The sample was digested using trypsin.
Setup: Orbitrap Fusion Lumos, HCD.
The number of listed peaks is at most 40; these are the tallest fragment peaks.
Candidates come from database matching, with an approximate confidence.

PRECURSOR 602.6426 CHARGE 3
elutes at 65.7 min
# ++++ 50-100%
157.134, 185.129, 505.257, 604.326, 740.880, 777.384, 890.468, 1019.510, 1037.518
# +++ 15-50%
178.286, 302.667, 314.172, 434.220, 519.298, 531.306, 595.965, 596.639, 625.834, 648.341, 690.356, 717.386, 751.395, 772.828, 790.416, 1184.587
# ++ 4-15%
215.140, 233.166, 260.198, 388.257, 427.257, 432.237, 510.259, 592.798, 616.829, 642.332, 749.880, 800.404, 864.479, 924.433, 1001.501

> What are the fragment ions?
y3 434.220
y4 505.257
y5 604.326
y5^2 302.667
y6 751.395
y7 864.479
y10^2 625.834
y11^2 690.356
y12^2 740.880
y13^2 790.416
y10-H2O^2 616.829
b8-H2O 924.433
b9-H2O 1037.518
b10-H2O 1184.587
b10-H2O^2 592.798
b11-H2O^2 642.332
precursor-H2O^3 596.639

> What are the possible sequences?
#1 EPVTEEEKLFVAVC[+57.0215]R (almost certain)

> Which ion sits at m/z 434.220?
m/z 434.220 is due to y3, that is, the last 3 residues (VCR), charge 1+.

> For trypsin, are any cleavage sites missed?
It contains 1, located after K8.

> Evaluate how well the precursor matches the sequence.
Theory gives m/z 602.6416; the error is then +1.7 ppm.

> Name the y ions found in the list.
y3, y4, y5, y6, y7, y10, y11, y12 and y13.